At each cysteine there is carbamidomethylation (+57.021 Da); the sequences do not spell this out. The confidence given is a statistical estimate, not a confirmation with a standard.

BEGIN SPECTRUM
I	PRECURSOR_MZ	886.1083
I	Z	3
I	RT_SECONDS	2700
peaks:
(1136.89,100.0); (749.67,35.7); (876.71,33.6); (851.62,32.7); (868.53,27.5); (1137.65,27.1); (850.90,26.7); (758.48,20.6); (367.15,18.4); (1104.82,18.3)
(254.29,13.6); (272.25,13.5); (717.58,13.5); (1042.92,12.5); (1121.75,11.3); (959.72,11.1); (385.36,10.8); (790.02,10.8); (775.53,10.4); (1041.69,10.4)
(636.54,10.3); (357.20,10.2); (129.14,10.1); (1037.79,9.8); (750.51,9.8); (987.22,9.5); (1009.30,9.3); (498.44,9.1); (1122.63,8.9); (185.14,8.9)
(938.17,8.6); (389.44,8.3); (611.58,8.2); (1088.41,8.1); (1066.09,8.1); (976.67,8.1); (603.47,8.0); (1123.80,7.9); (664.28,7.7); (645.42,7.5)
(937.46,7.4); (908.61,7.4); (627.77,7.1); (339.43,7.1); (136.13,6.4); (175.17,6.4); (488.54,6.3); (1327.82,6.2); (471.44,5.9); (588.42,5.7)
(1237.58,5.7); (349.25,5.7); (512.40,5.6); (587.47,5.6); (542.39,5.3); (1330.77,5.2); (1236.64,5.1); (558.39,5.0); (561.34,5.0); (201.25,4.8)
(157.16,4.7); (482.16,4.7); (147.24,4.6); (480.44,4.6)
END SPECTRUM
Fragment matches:
175.17  y1 +R
201.25  y3²⁺ +EP
645.42  y5 +PM[Oxidation]
749.67  y13²⁺
850.90  y15²⁺ +SD
937.46  y17²⁺ +SS
987.22  y18²⁺ +V
1037.79  y19²⁺ +T
1088.41  y20²⁺ +T
1136.89  y21²⁺ +P
758.48  y21³⁺
1236.64  y23²⁺ +SL
185.14  b2 +SP
385.36  b4 +SL
908.61  b18²⁺
367.15  b4-H2O
254.29  y2-H2O or b3-H2O
272.25  y2 or b3
What it could be:
- SPSLPTTVSSSDPHLTHAPVPM[Oxidation]EPR (0.99)
Elemental formula: C114H182N32O39S; Calculated mass: 2655.2963 Da; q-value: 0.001; Observed mass: 2655.303 Da

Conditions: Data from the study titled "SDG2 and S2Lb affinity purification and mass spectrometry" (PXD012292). The biological material was derived from Arabidopsis thaliana. Sample conditions: material: seedlings; time: 10 days old. The proteins had been digested by trypsin. The instrument used was Orbitrap Fusion. Low-resolution MS/MS; allow 0.5 m/z on fragment masses.